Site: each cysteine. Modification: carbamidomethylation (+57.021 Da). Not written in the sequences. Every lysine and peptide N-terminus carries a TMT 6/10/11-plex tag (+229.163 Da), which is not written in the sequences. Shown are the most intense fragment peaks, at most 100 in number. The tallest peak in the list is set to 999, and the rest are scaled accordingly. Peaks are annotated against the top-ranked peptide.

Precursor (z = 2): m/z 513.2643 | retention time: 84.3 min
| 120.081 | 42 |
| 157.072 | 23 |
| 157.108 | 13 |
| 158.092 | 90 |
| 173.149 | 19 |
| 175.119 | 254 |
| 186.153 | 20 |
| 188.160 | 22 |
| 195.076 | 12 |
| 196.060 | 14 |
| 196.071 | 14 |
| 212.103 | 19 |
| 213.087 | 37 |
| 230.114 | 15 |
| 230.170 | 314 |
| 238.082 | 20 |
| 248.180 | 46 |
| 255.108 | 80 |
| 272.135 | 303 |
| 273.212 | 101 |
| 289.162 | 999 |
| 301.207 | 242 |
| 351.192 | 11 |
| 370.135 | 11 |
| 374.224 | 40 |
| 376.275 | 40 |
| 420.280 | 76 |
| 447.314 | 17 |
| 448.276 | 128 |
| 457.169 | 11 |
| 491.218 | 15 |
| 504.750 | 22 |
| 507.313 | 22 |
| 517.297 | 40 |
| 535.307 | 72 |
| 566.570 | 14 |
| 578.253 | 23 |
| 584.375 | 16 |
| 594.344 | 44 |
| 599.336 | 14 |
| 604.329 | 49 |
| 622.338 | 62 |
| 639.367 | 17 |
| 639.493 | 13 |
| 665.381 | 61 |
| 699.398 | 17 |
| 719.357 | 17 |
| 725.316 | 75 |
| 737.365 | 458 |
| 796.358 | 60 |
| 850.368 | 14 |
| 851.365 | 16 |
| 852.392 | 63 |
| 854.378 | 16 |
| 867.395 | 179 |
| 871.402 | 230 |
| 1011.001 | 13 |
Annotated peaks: 175.12: y(1) +R, 289.16: y(2) +N, 491.22: y(4) +SD, 578.25: y(5) +S, 725.32: y(6) +F, 301.21: b(1) +A, 448.28: b(2) +F, 535.31: b(3) +S, 622.34: b(4) +S, 737.37: b(5) +D, 157.11: y(1)-H2O, 158.09: y(1)-NH3, 272.14: y(2)-NH3, 517.30: b(3)-H2O, 604.33: b(4)-H2O, 719.36: b(5)-H2O, 273.21: a(1), 420.28: a(2), 507.31: a(3), 594.34: a(4), 504.75: parent-NH3^2, 120.08: imm. F, 230.17: intact tag
Interpretation: AFSSDNR (99%)
Mods: only the fixed ones
Share of listed intensity explained: 74%
From protein: Small ribosomal subunit protein RACK1 (RACK1, P63244)
Position in protein: 112-118
Protein's organism: Homo sapiens
Precursor neutral mass: 1024.514 Da
Specificity: one end was not made by the enzyme

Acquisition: Taxonomy: Homo sapiens. The sample was digested using trypsin. The peptide ions were fragmented by HCD; the mass spectrometer was Q Exactive.